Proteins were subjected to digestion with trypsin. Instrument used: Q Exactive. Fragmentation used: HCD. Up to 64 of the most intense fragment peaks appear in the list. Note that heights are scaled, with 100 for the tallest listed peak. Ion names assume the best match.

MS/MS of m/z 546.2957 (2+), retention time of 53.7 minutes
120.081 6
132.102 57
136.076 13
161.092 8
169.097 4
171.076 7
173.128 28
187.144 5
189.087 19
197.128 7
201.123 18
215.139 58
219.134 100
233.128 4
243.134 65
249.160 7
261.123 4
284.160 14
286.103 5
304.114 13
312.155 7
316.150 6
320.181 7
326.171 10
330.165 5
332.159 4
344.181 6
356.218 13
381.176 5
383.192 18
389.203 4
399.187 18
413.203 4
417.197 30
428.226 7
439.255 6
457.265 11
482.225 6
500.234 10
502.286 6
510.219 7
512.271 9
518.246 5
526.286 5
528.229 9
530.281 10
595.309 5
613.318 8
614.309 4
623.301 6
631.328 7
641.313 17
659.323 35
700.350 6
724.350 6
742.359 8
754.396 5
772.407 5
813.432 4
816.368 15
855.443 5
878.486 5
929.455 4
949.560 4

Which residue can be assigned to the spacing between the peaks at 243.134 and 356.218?
The gap amounts to 113.084; the matching residue is leucine or isoleucine (L/I) at residue mass 113.084.

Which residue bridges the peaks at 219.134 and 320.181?
The peaks are 101.047 apart, matching threonine (T) with residue mass 101.048.

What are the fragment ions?
* 132.102 = y1
* 219.134 = y2
* 320.181 = y3
* 243.134 = b2
* 356.218 = b3
* 457.265 = b4
* 659.323 = b6
* 772.407 = b7
* 201.123 = y2-H2O
* 530.281 = y5-H2O
* 439.255 = b4-H2O
* 526.286 = b5-H2O
* 641.313 = b6-H2O
* 754.396 = b7-H2O
* 855.443 = b8-H2O
* 215.139 = a2
* 631.328 = a6
* 161.092 = int(TS-CO)
* 171.076 = int(TS-H2O)
* 189.087 = int(TS)
* 286.103 = int(TSD-H2O)
* 304.114 = int(TSD)
* 312.155 = int(DLT-H2O)
* 316.150 = int(SDL)
* 326.171 = int(ELT-H2O)
* 330.165 = int(DLT)
* 344.181 = int(ELT)
* 417.197 = int(LTSD)

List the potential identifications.
IELTSDLTSL (high)